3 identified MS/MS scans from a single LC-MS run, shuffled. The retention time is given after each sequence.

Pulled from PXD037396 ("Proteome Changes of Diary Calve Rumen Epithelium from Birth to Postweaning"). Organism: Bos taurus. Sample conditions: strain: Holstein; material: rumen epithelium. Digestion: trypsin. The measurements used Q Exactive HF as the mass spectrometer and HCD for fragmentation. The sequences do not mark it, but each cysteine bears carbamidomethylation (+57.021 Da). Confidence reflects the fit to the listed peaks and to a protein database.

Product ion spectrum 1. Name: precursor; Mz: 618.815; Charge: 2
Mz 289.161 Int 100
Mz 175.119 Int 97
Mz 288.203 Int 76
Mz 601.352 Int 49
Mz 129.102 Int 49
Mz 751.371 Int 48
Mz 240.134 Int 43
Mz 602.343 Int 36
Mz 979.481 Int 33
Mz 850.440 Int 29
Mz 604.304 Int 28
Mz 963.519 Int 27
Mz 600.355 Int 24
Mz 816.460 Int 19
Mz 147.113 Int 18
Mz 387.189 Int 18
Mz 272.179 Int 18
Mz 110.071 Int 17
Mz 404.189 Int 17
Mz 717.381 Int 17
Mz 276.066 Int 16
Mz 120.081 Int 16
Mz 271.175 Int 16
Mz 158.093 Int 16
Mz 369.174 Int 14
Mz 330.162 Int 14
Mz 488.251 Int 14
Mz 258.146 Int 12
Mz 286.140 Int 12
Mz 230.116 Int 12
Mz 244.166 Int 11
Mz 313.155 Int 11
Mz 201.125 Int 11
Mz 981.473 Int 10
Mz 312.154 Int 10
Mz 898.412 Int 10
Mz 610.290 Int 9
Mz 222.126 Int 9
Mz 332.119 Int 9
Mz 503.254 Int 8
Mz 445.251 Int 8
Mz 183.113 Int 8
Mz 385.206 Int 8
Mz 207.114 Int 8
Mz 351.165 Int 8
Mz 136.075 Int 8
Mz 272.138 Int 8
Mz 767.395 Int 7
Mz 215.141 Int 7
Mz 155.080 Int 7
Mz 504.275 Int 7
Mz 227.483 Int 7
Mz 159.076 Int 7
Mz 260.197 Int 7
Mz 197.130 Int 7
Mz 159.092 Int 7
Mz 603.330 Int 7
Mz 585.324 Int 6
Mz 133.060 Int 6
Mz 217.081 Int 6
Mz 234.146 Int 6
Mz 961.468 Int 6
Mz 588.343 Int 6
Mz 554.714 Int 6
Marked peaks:
175.119	y1 +R
289.161	y2 +N
404.189	y3 +N(deam)
503.254	y4 +V
604.304	y5 +T
751.371	y6 +F
850.440	y7 +V
979.481	y8 +E
258.146	b2 +EK
387.189	b3 +E
158.093	y1-NH3
272.138	y2-NH3
961.468	y8-H2O
240.134	b2-H2O
369.174	b3-H2O
183.113	internal-TV-H2O
201.125	internal-TV
120.081	imm. F
Leading candidate: EKEVFTVN(deam)NR
Confidence in the match: highly likely
Close rivals: none in contention
Elution time: 17.4 minutes

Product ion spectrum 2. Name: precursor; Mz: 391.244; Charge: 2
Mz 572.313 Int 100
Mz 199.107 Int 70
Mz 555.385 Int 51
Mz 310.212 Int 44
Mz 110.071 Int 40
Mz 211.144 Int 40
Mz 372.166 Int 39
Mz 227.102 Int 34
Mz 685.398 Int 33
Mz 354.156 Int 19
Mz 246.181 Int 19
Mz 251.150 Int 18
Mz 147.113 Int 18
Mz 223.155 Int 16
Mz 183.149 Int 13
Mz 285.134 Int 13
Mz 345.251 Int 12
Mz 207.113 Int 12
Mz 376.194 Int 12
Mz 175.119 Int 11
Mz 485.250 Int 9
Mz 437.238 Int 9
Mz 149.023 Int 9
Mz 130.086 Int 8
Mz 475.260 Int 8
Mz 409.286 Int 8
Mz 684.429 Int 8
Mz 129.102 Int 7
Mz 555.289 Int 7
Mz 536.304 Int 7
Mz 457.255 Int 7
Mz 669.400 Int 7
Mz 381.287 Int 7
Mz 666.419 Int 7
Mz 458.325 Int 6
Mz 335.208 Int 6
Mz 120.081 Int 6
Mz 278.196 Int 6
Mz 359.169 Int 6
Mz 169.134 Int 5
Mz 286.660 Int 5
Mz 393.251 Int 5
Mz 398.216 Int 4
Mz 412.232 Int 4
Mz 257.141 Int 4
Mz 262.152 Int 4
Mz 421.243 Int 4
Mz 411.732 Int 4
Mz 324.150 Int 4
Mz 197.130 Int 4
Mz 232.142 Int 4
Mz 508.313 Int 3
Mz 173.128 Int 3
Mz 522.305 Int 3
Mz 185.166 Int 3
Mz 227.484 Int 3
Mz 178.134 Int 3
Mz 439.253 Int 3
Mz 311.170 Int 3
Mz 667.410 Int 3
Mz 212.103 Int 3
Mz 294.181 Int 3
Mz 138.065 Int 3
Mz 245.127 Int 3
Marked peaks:
147.113	y1 +K
246.181	y2 +V
345.251	y3 +V
555.385	y5 +PL
278.196	y5++
684.429	y6 +E
227.102	b2 +PE
324.150	b3 +P
437.238	b4 +L
536.304	b5 +V
129.102	y1-H2O
130.086	y1-NH3
666.419	y6-H2O
667.410	y6-NH3
199.107	a2
508.313	a5
310.212	internal-PLV
439.253	internal-EPLV
Leading candidate: PEPLVVK
Confidence in the match: almost certain
Close rivals: none in contention
Elution time: 34.4 minutes

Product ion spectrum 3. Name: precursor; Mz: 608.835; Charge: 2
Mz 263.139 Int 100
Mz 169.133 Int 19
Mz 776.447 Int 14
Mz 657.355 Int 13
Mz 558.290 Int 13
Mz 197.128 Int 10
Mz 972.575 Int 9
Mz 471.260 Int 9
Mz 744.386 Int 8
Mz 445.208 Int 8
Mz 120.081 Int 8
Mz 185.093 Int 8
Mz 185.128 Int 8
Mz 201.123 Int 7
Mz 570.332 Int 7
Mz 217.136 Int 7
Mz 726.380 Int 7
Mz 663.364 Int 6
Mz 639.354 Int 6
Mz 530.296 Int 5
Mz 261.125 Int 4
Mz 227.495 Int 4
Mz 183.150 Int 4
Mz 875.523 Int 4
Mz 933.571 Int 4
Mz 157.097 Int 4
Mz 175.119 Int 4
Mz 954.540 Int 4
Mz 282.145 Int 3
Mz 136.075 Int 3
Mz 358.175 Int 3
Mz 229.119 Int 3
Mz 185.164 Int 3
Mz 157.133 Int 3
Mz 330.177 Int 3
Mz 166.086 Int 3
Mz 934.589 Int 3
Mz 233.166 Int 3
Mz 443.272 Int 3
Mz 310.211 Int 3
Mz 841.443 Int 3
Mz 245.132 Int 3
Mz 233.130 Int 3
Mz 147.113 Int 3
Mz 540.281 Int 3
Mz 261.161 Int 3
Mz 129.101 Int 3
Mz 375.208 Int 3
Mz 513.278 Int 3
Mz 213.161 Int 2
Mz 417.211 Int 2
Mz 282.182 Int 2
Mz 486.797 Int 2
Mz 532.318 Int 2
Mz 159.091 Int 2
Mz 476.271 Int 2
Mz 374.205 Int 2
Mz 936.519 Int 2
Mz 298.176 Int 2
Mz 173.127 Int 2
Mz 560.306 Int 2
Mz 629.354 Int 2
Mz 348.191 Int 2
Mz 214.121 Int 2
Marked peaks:
166.086	y1 +F
263.139	y2 +P
560.306	y5 +SPI
185.093	b2 +SP
282.145	b3 +P
445.208	b4 +Y
558.290	b5 +I
657.355	b6 +V
744.386	b7 +S
841.443	b8 +P
954.540	b9 +I
540.281	b5-H2O
639.354	b6-H2O
726.380	b7-H2O
936.519	b9-H2O
157.097	a2
417.211	a4
530.296	a5
185.164	internal-IV-CO
213.161	internal-IV
233.130	internal-PY-CO
261.125	internal-PY
298.176	internal-SPI
358.175	internal-PPY
374.205	internal-PYI
471.260	internal-PPYI
120.081	imm. F
136.075	imm. Y
Leading candidate: SPPYIVSPIPF
Confidence in the match: almost certain
Close rivals: none in contention
Elution time: 54.9 minutes